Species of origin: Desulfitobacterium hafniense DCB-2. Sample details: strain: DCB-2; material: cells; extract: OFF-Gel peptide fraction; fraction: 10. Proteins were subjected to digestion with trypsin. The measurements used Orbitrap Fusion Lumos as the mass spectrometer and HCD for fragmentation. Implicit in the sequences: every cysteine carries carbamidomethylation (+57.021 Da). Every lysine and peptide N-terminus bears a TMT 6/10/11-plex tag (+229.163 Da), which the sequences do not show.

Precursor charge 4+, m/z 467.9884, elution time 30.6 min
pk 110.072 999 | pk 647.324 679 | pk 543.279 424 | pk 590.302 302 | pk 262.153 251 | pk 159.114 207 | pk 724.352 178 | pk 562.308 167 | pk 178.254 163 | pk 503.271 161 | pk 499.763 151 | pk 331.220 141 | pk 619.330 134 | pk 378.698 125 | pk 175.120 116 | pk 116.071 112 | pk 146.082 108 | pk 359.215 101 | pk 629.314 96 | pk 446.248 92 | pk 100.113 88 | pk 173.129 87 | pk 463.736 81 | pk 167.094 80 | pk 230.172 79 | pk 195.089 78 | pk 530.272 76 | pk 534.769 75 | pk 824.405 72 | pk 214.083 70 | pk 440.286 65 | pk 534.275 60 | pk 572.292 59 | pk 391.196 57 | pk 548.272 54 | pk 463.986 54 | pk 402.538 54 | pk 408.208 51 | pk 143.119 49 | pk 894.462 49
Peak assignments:
m/z 175.120: y1
m/z 262.153: y2
m/z 391.196: y3
m/z 499.763: y9²⁺
m/z 543.279: y10²⁺
m/z 408.208: y11³⁺
m/z 359.215: b1
m/z 446.248: b2
m/z 503.271: b3
m/z 590.302: b4
m/z 647.324: b5
m/z 530.272: y4-NH3
m/z 724.352: y6-NH3
m/z 894.462: y8-NH3
m/z 534.275: y10-H2O²⁺
m/z 534.769: y10-NH3²⁺
m/z 572.292: b4-H2O
m/z 629.314: b5-H2O
m/z 331.220: a1
m/z 562.308: a4
m/z 619.330: a5
m/z 463.736: p-NH3⁴⁺
m/z 167.094: internal GH-CO
m/z 195.089: internal GH
m/z 110.072: imm. H
m/z 230.172: tag ion
m/z 463.986: p-NH3⁴⁺+i
Peptide: ESGSGHSSGLGHRESR
P(correct): 99%
Molecular formula: C71[13C]4H122N27[15N]O28 | Calculated mass: 1867.9088 Da | Intensity explained: 79% | Cleavages seen: 10 of 15 | Taxon: Homo sapiens | Precursor neutral mass: 1867.924 Da | Stretches of unproven order: S8-R13